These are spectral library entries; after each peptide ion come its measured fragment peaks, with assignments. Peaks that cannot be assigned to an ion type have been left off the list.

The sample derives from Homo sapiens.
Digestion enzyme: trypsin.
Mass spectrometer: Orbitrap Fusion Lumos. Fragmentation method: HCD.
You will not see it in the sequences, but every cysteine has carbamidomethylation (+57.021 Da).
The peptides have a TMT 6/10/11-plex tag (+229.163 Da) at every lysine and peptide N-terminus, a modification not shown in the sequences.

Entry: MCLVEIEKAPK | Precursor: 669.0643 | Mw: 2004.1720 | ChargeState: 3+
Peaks
230.170	100.00 <cleaved tag>
246.129	5.69 <CL-CO internal>
274.120	5.98 <CL internal>
333.216	10.78 <a1>
361.212	18.40 <b1>
376.276	20.86 <y1>
451.316	25.43 <y4 2+>
473.329	75.02 <y2>
493.246	6.27 <a2>
515.838	7.74 <y5 2+>
521.243	19.53 <b2>
544.364	23.83 <y3>
572.379	18.34 <y6 2+>
606.333	7.77 <a3>
634.326	22.21 <b3>
636.901	11.82 <y7 2+>
663.059	5.60 <prec-H2O 3+>
686.434	7.68 <y8 2+>
686.937	10.94 <y8 2+ isotope>
731.414	21.98 <b8 2+>
731.917	25.78 <b8 2+ isotope>
733.395	24.91 <b4>
742.977	5.72 <y9 2+>
743.479	9.04 <y9 2+ isotope>
766.934	17.20 <b9 2+>
767.434	29.41 <b9 2+ isotope>
822.991	15.15 <y10 2+>
823.492	25.93 <y10 2+ isotope>
862.436	29.87 <b5>
901.625	8.43 <y4>
975.516	12.81 <b6>
1030.672	7.23 <y5>
1104.562	12.08 <b7>
1272.794	5.31 <y7>
1273.801	5.31 <y7 isotope>
ID confidence: 99%

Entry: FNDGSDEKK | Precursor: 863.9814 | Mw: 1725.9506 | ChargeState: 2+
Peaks
230.170	100.00 <cleaved tag>
349.244	9.60 <a1>
376.276	16.38 <y1>
377.238	12.36 <b1>
491.281	13.34 <b2>
561.331	26.81 <y6 2+>
561.835	28.20 <y6 2+ isotope>
606.309	59.43 <b3>
733.532	13.85 <y2>
844.558	8.32 <y3-H2O>
1121.655	40.16 <y6>
1122.658	40.67 <y6 isotope>
ID confidence: 98%

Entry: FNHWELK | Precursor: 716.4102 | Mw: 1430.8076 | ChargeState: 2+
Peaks
110.070	12.90 <imm H>
230.168	100.00 <cleaved tag>
349.243	6.90 <a1>
376.272	69.31 <y1>
377.233	14.15 <b1>
489.354	31.02 <y2>
491.277	21.91 <b2>
600.338	20.54 <a3>
618.393	17.91 <y3>
628.335	23.61 <b3>
707.896	14.06 <prec-NH3 2+>
786.418	14.35 <a4>
804.469	32.30 <y4>
814.405	12.09 <b4>
915.464	6.93 <a5>
941.534	7.86 <y5>
943.464	26.90 <b5>
1055.571	13.53 <y6>
1056.539	13.91 <b6>
ID confidence: 99%